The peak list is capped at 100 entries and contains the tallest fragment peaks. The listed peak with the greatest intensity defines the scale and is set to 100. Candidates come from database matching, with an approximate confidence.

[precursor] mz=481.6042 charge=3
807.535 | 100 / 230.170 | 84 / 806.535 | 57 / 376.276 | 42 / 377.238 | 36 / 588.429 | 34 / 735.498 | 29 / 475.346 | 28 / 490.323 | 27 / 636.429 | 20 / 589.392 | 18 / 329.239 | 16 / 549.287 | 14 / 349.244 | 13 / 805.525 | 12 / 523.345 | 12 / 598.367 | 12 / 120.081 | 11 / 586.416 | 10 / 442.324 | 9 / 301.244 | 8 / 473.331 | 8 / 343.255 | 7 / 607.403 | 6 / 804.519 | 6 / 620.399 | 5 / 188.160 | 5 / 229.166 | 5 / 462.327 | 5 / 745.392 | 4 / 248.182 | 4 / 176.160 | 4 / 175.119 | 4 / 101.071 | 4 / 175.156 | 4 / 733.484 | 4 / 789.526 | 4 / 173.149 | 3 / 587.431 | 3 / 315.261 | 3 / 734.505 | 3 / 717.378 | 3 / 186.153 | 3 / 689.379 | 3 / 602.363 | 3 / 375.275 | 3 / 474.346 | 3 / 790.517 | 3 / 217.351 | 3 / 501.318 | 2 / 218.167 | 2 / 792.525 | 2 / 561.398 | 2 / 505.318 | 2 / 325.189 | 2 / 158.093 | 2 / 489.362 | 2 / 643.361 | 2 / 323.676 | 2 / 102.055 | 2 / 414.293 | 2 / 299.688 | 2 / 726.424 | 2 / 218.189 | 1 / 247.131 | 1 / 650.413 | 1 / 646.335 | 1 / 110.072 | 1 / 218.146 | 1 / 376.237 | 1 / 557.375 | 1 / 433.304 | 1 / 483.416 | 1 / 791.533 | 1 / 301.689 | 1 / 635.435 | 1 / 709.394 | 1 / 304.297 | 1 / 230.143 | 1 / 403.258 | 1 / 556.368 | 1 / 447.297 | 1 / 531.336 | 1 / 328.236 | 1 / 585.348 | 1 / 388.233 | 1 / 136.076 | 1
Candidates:
  (tmt)-GFDPAQPLNVR - 90%
Mods: a TMT 6/10/11-plex tag on the N-terminus | Matched intensity: 19% | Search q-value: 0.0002 | Protein: Nucleoporin 160 (Nup160, D3ZBL6) | Organism: Rattus norvegicus | Residues the ladder does not order: G1-D3, N9-V10
Ion assignments:
101.071	immonium Q
120.081	immonium F
158.093	y1-NH3+
175.119	y1+
230.170	cleaved tag
299.688	y5++
388.233	y3+
501.318	y4+
549.287	b3+
598.367	y5+
646.335	b4+
689.379	a5+
709.394	y6-NH3+
717.378	b5+
726.424	y6+

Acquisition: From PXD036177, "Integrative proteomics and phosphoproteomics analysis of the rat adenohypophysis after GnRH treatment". Sample species: Rattus norvegicus. Recorded for this sample: material: adenohypophysis; multiplexed conditions: negative control and GnRH (gonadorelin) treated. Digestion was done with trypsin. Instrument: Q Exactive HF; fragmentation: HCD.